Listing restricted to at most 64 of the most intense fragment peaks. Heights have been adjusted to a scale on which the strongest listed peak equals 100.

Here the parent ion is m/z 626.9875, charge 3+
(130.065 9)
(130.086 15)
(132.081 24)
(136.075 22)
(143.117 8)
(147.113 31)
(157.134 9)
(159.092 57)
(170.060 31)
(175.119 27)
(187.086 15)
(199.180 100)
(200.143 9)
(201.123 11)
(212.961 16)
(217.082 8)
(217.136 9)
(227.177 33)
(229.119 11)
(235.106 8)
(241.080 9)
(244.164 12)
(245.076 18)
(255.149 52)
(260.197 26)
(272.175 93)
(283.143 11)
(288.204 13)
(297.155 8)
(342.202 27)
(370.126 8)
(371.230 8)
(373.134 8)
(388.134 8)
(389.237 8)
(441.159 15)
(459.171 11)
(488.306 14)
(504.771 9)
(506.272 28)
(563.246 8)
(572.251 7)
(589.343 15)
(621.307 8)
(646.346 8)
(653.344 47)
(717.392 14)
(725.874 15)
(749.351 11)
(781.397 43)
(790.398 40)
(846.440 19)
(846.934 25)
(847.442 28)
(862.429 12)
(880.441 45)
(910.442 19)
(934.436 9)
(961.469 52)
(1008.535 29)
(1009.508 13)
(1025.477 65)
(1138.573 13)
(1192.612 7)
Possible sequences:
1. WIEEEAIKGGYDVEIK - 99%
Modifications: none | Calculated mass: 1877.9411 Da | Precursor mass error: -0.2 ppm | Explained intensity: 42% | Observed mass: 1877.941 Da | Order not fixed by the main ion series: E4-I7, G9-D12
Matched peaks: 130.09 is y1-NH3, 136.08 is imm Y, 147.11 is y1, 159.09 is imm W, 260.20 is y2, 272.18 is a2, 342.20 is int(VEI), 370.13 is int(EEE-H2O), 371.23 is y3-H2O, 388.13 is int(EEE), 389.24 is y3, 459.17 is int(EEEA), 488.31 is y4, 504.77 is y9++, 621.31 is parent-NH3+++, 725.87 is y13++, 781.40 is y14-H2O++, 790.40 is y14++, 846.93 is y15++, 847.44 is y15++ M+1, 862.43 is y8-H2O, 880.44 is y8, 1008.54 is y9

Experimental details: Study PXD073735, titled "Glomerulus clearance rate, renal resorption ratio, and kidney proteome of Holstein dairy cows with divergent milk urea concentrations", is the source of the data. In terms of species, the sample is from Bos taurus. Recorded for this sample: strain: German Holstein; material: kidney cortex and medulla; medium: total mixed ration, 15% crude protein. The proteins were cleaved with trypsin. The spectra were recorded on Q Exactive HF.